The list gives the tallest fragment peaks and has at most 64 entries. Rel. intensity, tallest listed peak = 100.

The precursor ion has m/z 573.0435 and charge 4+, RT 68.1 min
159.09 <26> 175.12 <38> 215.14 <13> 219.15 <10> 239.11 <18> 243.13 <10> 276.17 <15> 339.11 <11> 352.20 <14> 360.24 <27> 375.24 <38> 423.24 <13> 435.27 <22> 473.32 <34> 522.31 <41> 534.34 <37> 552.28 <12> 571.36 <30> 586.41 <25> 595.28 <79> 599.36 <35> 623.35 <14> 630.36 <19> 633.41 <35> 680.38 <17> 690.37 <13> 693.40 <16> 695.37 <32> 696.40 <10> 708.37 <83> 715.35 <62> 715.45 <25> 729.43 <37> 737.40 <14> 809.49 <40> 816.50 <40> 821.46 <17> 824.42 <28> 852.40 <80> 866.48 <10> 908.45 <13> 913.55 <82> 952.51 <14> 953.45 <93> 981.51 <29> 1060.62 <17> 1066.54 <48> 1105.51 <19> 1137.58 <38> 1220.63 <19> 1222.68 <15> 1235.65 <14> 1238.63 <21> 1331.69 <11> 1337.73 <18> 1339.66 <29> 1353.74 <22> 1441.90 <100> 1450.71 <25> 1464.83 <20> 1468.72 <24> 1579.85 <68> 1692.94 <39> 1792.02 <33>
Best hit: THLQDLIETTALTHYETFR
Confidence: high
Modified residues: none | Calculated mass: 2288.1437 Da | Error: +0.5 ppm | Intensity explained: 37% | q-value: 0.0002 | Residues whose order the peaks leave open: T1-H2, Q4-D5, T17-F18
Labelled peaks: 175.12: y1; 239.11: b2; 352.20: b3; 423.24: y3; 552.28: y4; 595.28: b5; 680.38: a6; 690.37: b6-18; 708.37: b6; 715.35: y5; 821.46: b7; 852.40: y6; 953.45: y7; 1066.54: y8; 1137.58: y9; 1238.63: y10; 1339.66: y11; 1450.71: y12-18; 1468.72: y12
Likely co-fragmented peptide: WDKNRFEEIIKETSNFVK (4+, m/z 571.55): 695.37: y6; 824.42: y7; 952.51: y8; 1105.51: b8

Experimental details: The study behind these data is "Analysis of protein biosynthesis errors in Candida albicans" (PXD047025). The sample was taken from Candida albicans. The proteins were cleaved with trypsin. Which instrument? Q Exactive.